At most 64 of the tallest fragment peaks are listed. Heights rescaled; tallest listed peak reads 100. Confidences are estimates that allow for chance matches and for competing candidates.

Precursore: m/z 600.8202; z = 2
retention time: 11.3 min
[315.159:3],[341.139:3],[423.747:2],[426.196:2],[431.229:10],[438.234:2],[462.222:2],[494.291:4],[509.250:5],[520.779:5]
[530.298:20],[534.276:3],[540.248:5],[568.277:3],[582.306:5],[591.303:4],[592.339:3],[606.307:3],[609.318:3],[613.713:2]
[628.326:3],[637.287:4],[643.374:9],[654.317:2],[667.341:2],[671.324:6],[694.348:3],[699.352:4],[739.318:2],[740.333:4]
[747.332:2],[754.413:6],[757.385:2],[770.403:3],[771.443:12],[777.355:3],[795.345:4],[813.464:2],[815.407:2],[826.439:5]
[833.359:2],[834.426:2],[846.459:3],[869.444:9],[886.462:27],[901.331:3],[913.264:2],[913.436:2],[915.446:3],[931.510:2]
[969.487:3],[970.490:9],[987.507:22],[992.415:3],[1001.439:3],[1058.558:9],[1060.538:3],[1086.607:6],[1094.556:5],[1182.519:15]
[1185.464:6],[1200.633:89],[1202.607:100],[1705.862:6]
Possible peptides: {"AAATDQLVQQR": "very strong"}
Modified residues: none
Molecular formula: C49H85N17O18
Precursor mass error: -0.0 ppm
Explained intensity: 32%
Backbone bonds with an ion: 7 of 10
Source protein: E3 ubiquitin-protein ligase TRIM22 (TRIM22, Q8IYM9)
Location: 217-227
Precursor neutral mass: 1199.626 Da
Residues the ladder does not order: Q9-R11
Peak identities: 431.23 -> y3, 530.30 -> y4, 643.37 -> y5, 771.44 -> y6, 886.46 -> y7, 987.51 -> y8, 1058.56 -> y9, 315.16 -> b4, 671.32 -> b7, 770.40 -> b8, 754.41 -> y6-NH3, 869.44 -> y7-NH3, 969.49 -> y8-H2O, 970.49 -> y8-NH3, 520.78 -> y9-H2O(2+), 540.25 -> b6-H2O, 654.32 -> b7-NH3

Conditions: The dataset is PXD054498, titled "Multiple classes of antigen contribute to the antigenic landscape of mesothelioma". Sample species: Homo sapiens. Sample conditions: material: pleural effusion cells; clinical group: epithelioid malignant pleural mesothelioma; extract: HLA class I peptides (W6/32 immunoprecipitation). Measurement was carried out with no protease digestion. Instrument of acquisition: Bruker Daltonics timsTOF series.